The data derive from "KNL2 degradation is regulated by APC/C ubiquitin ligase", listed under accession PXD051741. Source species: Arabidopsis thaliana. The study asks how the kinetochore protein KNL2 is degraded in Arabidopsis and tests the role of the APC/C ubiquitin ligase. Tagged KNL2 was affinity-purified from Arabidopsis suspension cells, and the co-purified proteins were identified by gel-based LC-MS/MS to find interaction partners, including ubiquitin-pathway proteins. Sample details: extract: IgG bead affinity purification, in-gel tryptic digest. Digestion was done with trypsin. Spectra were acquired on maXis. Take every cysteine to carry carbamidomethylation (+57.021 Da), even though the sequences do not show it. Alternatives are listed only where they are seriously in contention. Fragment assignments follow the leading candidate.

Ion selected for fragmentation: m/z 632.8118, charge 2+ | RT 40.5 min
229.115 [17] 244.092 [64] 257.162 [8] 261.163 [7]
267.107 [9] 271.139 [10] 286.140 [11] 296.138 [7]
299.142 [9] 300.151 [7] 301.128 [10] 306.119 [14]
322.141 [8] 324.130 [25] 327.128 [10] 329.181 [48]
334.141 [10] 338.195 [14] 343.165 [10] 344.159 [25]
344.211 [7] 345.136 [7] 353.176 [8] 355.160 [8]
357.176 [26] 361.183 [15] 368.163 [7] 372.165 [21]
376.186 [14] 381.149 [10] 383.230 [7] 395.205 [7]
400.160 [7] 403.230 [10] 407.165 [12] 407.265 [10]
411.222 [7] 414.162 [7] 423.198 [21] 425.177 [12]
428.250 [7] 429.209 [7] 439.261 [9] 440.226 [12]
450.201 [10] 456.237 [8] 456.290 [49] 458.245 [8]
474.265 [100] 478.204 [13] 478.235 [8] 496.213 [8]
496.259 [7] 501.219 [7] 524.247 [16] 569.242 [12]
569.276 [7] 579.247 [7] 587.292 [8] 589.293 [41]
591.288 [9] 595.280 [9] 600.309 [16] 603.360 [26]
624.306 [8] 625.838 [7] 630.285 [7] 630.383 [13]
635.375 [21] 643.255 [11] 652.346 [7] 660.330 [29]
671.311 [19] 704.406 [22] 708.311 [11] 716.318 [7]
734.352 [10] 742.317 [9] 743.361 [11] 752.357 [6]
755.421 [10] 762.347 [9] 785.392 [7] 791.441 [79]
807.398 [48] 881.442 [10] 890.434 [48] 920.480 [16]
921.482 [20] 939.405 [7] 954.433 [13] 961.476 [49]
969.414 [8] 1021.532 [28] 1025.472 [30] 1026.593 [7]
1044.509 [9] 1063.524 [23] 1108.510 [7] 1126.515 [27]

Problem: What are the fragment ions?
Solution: y4 = 456.290; y5 = 603.360; y6 = 704.406; y7 = 791.441; y8 = 920.480; y9 = 1021.532; b3 = 244.092; b4 = 345.136; y4-NH3 = 439.261; b4-H2O = 327.128; p-NH3^2+ = 624.306

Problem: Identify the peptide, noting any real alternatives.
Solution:
- DGATESTFPAIR	confident, 99%

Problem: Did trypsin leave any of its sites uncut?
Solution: Count: 0.

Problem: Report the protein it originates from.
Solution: Transducin/WD40 repeat-like superfamily protein (At3g53390, F4JAE0), residues 267 to 278; the same sequence is also encoded elsewhere (other genes: 4).

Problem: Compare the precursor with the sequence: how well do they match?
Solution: By calculation the m/z is 632.8120, which means an error of -0.4 ppm.